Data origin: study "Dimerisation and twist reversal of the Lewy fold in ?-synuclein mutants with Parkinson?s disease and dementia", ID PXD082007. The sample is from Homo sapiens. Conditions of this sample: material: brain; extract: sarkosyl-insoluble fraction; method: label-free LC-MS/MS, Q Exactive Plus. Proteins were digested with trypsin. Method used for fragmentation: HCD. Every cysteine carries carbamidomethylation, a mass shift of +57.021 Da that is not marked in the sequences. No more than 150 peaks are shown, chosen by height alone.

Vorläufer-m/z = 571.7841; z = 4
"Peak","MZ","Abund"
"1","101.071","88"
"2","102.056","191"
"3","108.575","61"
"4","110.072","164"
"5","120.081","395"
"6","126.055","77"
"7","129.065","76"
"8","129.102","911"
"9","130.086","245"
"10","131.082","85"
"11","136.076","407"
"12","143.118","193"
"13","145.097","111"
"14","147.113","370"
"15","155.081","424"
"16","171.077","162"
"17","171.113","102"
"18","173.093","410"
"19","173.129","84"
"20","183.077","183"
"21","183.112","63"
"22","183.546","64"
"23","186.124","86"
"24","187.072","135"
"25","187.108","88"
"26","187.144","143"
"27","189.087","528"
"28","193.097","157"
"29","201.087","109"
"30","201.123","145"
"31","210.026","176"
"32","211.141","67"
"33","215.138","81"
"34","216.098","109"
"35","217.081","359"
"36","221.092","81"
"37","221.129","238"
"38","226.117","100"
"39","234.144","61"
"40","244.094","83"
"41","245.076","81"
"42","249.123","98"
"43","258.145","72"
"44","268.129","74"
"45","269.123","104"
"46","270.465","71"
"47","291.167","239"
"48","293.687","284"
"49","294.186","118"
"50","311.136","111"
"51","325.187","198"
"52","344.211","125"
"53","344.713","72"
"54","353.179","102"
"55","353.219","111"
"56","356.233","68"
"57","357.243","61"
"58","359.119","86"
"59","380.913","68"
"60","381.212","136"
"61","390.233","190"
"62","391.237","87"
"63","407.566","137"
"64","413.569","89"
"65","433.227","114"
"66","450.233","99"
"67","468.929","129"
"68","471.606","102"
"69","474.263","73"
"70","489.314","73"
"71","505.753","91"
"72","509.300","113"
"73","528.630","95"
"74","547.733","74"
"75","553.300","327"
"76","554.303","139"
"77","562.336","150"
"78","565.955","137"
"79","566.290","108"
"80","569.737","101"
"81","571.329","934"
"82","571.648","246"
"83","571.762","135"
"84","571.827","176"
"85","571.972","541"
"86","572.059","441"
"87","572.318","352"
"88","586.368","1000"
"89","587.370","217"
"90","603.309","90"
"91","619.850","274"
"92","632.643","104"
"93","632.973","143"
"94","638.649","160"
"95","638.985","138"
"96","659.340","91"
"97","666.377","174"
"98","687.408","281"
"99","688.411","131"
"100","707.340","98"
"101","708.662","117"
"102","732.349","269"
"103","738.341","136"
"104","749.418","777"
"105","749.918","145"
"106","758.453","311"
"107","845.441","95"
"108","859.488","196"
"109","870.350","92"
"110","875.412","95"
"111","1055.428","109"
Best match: EAGLSQSHDDLSNATATPSVRK 0.90
PTMs: none | Chemical formula: C93H154N30O37 | Calculated mass: 2283.1091 Da | Matched intensity: 28% | Cleavages seen: 7 of 21 | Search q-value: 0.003 | Organism: Homo sapiens | Observed mass: 2283.107 Da
Marked peaks: 101.071: Q immonium | 102.056: a1 | 110.072: H immonium | 129.102: y1-H2O | 130.086: y1-NH3 | 147.113: y1 | 173.093: a2 | 183.077: b2-H2O | 201.087: b2 | 258.145: int GLS | 293.687: y5++ | 294.186: y5++ iso1 | 344.211: y6++ | 344.713: y6++ iso1 | 353.179: b4-H2O | 489.314: y4 | 586.368: y5 | 587.370: y5 iso1 | 638.649: y18+++ | 638.985: y18+++ iso1 | 687.408: y6 | 688.411: y6 iso1 | 758.453: y7